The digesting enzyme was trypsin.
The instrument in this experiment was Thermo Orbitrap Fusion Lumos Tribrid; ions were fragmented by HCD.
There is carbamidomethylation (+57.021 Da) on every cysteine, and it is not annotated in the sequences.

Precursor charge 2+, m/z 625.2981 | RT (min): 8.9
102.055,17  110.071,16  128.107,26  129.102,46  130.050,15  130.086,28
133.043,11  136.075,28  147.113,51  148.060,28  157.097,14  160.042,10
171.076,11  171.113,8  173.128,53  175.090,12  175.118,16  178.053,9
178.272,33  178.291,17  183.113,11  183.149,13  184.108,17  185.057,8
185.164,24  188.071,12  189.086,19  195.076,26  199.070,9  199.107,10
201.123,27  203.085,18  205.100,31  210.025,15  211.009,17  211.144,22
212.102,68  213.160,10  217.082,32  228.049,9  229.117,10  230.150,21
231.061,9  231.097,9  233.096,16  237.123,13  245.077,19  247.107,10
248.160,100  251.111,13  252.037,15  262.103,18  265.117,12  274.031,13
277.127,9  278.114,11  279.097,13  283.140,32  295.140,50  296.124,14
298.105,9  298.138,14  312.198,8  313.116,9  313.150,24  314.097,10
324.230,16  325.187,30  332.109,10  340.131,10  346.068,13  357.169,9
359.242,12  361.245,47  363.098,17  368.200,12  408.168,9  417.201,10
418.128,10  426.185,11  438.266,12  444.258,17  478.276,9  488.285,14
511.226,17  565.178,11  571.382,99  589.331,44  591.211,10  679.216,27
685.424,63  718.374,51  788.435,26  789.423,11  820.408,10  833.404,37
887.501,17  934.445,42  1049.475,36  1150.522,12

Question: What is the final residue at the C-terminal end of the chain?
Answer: Arginine (R)

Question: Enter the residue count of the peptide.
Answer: 11 amino acid residues.

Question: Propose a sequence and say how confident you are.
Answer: VTDTDETELAR, 99%

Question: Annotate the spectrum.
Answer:
- E immonium, 102.055
- a2, 173.128
- y1, 175.118
- b2-H2O, 183.113
- b2, 201.123
- b3-H2O, 298.138
- y3, 359.242
- b4, 417.201
- y4, 488.285
- y5, 589.331
- y6, 718.374
- y7, 833.404
- y8, 934.445
- y9, 1049.475
- y10, 1150.522

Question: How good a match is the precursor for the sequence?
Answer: A theoretical m/z of 625.2990 puts the error at -1.4 ppm.

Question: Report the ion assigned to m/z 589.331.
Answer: m/z 589.331 = y5; the last 5 residues (TELAR), charge 1+.

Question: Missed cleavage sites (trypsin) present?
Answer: No missed sites.

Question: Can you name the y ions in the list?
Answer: y1, y3, y4, y5, y6, y7, y8, y9 and y10.